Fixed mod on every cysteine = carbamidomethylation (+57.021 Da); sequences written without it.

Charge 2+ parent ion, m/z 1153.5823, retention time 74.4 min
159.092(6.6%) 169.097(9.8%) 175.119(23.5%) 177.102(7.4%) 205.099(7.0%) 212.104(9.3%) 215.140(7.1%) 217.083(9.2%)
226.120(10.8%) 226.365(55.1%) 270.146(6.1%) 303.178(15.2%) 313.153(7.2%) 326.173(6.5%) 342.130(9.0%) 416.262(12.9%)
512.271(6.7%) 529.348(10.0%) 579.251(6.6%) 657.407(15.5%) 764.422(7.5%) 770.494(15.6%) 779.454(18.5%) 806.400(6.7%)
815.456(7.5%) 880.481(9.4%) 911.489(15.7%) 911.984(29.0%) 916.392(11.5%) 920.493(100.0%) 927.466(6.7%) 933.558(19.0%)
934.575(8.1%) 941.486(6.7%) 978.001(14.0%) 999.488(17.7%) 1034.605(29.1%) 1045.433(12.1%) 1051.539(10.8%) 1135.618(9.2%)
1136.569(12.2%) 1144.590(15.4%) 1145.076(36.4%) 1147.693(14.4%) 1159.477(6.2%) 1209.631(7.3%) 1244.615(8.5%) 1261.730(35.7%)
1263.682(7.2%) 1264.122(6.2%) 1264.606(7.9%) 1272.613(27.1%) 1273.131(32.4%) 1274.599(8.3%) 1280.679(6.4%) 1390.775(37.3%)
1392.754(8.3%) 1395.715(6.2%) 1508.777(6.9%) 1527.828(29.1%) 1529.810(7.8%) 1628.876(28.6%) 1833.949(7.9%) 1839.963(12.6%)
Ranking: {"GFFDPNTHENLTYLQLLQR": "firm"}
Modifications: none
Formula: C105H156N28O31
Precursor error: +0.4 ppm
Cleavages seen: 16 of 18
Protein: Epiplakin (EPPK1, P58107)
Position in protein: 5053-5071
Observed mass: 2305.150 Da
Order taken from the database: G1-F2, P5-N6
Peak identities: 920.493 [y15++], 1390.775 [y11], 1145.076 [precursor-NH3++], 1261.730 [y10], 1034.605 [y8], 1527.828 [y12], 911.984 [y15-NH3++], 1628.876 [y13], 175.119 [y1], 933.558 [y7], 911.489 [y15-H2O++], 770.494 [y6], 657.407 [y5], 1144.590 [precursor-H2O++], 303.178 [y2], 1147.693 [y9], 978.001 [y16++], 416.262 [y3], 1839.963 [y15], 1045.433 [b9], 916.392 [b8], 1051.539 [y17++], 529.348 [y4], 212.104 [internal-PN], 764.422 [y12++], 177.102 [a2], 313.153 [internal-PNT], 215.140 [internal-LT], 205.099 [b2], 579.251 [internal-PNTHE], 1159.477 [b10]

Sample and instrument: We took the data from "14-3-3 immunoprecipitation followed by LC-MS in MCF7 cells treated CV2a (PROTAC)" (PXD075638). Taxonomy: Homo sapiens. Protease: trypsin. Data were collected with HCD fragmentation on Orbitrap Exploris 480.